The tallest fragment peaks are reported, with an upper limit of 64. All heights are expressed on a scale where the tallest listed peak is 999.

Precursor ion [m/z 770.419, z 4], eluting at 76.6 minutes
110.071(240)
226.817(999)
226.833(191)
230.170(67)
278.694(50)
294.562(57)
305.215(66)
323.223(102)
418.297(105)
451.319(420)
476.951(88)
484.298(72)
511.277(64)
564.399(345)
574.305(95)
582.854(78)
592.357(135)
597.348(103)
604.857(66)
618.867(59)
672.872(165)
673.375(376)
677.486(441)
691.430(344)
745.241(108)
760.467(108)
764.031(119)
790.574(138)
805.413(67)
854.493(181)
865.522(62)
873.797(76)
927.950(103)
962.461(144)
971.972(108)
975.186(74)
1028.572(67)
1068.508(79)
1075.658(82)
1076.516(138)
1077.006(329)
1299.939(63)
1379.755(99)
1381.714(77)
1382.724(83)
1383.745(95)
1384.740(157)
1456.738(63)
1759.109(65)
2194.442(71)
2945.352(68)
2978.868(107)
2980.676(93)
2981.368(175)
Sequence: (tmtpro)-LSSVYLTGTMHDEDSPNHLILK(tmtpro) 0.90
Elemental formula: C124[13C]14H222N30[15N]4O42S
Calculated monoisotopic mass: 3077.6353 Da
Share of listed intensity explained: 33%
Backbone bonds with an ion: 10 of 21
Protein match: Electron transfer flavoprotein-ubiquinone oxidoreductase (etf-QO, Q6MPB3)
Protein positions: 479-500
Neutral mass: 3077.647 Da
Residues the ladder does not order: L6-D12, E13-N17
Ions assigned: 451.319: y1, 564.399: y2, 677.486: y3, 790.574: y4, 418.297: b1, 592.357: b3, 691.430: b4, 854.493: b5, 805.413: b12^2+, 1076.516: b17^2+, 110.071: imm(H), 305.215: tag ion

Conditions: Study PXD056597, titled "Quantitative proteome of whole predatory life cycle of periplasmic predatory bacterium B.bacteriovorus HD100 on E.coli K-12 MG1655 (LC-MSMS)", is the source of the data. Source species: Bdellovibrio bacteriovorus HD100. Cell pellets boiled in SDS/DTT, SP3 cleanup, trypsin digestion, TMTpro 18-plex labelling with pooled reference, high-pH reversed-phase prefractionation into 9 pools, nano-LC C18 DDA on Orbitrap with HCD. Enzymatic digestion was performed using trypsin. Recorded on Orbitrap Fusion Lumos.